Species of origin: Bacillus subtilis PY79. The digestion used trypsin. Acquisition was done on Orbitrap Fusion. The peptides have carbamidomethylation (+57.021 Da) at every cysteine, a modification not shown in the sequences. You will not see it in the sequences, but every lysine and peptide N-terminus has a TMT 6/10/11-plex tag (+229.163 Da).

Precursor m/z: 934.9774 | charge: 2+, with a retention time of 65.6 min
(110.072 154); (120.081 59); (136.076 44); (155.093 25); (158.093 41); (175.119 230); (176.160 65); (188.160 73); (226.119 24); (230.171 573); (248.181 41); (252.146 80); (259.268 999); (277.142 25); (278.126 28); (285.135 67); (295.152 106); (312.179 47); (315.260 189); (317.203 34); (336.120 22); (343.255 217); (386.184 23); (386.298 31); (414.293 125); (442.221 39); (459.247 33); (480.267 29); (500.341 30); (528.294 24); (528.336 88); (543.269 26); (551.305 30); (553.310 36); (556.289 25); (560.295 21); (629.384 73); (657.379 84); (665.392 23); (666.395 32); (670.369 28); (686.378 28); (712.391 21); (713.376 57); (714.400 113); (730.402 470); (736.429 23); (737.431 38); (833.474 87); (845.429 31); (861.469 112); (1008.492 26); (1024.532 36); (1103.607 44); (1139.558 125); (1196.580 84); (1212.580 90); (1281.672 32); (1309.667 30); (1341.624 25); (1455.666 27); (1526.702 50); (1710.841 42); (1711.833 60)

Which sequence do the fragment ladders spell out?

The neutral mass is 1867.940 Da for the 2+ precursor at m/z 934.9774.

For the y series, read from the C-terminus and start from water plus a proton (19.018):
y1 175.119: +156.101 = R
y2 312.179: +137.060 = H
y3 459.247: +147.068 = F
y4 560.295: +101.048 = T
y6 730.402: +170.107 = a gap that fits A + V, or G + L/I (order open)
y7 845.429: +115.027 = D
y8 1008.492: +163.063 = Y
y10 1212.580: +204.088 = a gap that fits F + G (order open)
y11 1341.624: +129.044 = E
y12 1455.666: +114.042 = N
y13 1526.702: +71.036 = A
How far from the last y ion to MH+? 342.25 = L/I with the terminal +229.16

b series from the N-terminal end, starting value H+ (1.007):
b1 343.255: +342.248 = L/I with the terminal +229.16
b2 414.293: +71.038 = A
b3 528.336: +114.043 = N
b4 657.379: +129.043 = E
b5 714.400: +57.021 = G
b6 861.469: +147.069 = F
b7 1024.532: +163.063 = Y
b8 1139.558: +115.026 = D
b9 1196.580: +57.022 = G
b10 1309.667: +113.087 = L/I

Match = LANEGFYDGLTFHR, mass (calc.) = 1867.942 Da. The ladders do not distinguish L from I.

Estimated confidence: 99%
Peak assignments: {"230.171": "whole tag", "730.402": "y6", "175.119": "y1", "343.255": "b1", "315.260": "a1", "110.072": "Imm-H", "414.293": "b2", "1139.558": "b8", "714.400": "b5", "861.469": "b6", "295.152": "y2-NH3", "1212.580": "y10", "528.336": "b3", "833.474": "a6", "657.379": "b4", "1196.580": "b9", "629.384": "a4", "285.135": "internal FH", "120.081": "Imm-F", "713.376": "y6-NH3", "1526.702": "y13", "312.179": "y2", "136.076": "Imm-Y", "158.093": "y1-NH3", "442.221": "y3-NH3", "1024.532": "b7", "459.247": "y3", "1281.672": "a10", "386.298": "a2", "845.429": "y7", "500.341": "a3", "1309.667": "b10", "1455.666": "y12", "1008.492": "y8", "543.269": "y4-NH3", "1341.624": "y11", "386.184": "internal TFH", "336.120": "internal YDG", "560.295": "y4", "712.391": "y6-H2O"}